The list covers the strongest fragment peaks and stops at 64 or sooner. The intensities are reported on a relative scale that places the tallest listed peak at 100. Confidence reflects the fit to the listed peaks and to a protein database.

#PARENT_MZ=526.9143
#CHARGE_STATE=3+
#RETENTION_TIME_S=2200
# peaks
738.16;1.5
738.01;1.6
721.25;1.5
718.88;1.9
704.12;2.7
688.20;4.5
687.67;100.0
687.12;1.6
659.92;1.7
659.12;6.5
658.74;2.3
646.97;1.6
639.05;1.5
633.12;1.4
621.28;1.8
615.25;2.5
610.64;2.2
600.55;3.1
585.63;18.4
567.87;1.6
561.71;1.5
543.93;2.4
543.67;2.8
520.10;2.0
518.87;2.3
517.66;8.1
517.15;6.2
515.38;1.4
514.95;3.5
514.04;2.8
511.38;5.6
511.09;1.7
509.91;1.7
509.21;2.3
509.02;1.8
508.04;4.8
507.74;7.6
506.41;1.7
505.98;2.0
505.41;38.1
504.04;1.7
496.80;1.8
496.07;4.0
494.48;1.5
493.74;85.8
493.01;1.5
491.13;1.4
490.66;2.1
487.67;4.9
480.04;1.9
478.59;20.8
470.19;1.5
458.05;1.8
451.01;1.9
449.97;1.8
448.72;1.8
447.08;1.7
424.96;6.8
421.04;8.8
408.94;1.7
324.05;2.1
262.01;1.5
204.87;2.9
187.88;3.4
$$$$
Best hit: GM(+15.99)GFDVDYDFLKR
Match confidence: less likely
Next best: none
Measured neutral mass: 1577.721 Da
Annotated peaks:
mz,ion
687.67,y11++
478.59,y7++
585.63,y9++
421.04,y6++

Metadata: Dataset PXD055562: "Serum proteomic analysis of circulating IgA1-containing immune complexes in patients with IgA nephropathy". Sample organism: Homo sapiens. Enzyme: trypsin. The spectra come from LTQ Orbitrap Velos, and fragmentation was by CID. MS2 resolution: low (0.5 m/z tolerance).